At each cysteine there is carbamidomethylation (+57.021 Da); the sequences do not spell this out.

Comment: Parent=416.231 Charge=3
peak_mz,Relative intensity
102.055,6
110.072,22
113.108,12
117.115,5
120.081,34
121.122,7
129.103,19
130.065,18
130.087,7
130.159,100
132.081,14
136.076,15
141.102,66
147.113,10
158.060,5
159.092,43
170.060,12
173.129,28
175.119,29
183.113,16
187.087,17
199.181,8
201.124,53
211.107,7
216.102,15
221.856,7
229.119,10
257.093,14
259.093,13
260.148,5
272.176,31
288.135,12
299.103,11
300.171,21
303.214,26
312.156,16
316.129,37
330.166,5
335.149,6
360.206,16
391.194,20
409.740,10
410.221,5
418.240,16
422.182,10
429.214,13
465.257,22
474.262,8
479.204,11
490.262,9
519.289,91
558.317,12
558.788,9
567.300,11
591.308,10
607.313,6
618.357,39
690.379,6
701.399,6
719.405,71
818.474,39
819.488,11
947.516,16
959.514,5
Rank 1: LWEVTVTDRK 99%
Chemical formula: C56H91N15O17
Bonds covered: 9 of 9
Fragment matches: {"102.06": "imm E", "129.10": "y(1)-H2O", "130.09": "y(1)-NH3", "147.11": "y(1)", "159.09": "imm W", "173.13": "internal VT-CO", "183.11": "internal VT-H2O", "201.12": "internal VT", "211.11": "internal EV-H2O", "229.12": "internal EV", "260.15": "y(4)++", "272.18": "a(2)", "288.14": "internal WE-CO", "300.17": "b(2)", "303.21": "y(2)", "312.16": "internal EVT-H2O", "316.13": "internal WE", "330.17": "internal EVT", "360.21": "y(6)++", "409.74": "y(7)++", "418.24": "y(3)", "429.21": "b(3)", "465.26": "y(8)-H2O++", "474.26": "y(8)++", "519.29": "y(4)", "558.79": "y(9)-NH3++", "567.30": "y(9)++", "618.36": "y(5)", "701.40": "y(6)-H2O", "719.41": "y(6)", "818.47": "y(7)", "947.52": "y(8)"}

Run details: Species of origin: Homo sapiens. Sample details: material: kidney tissue; method: LC-MS/MS, Q Exactive HF. The protease here was trypsin. Precursors were fragmented using HCD.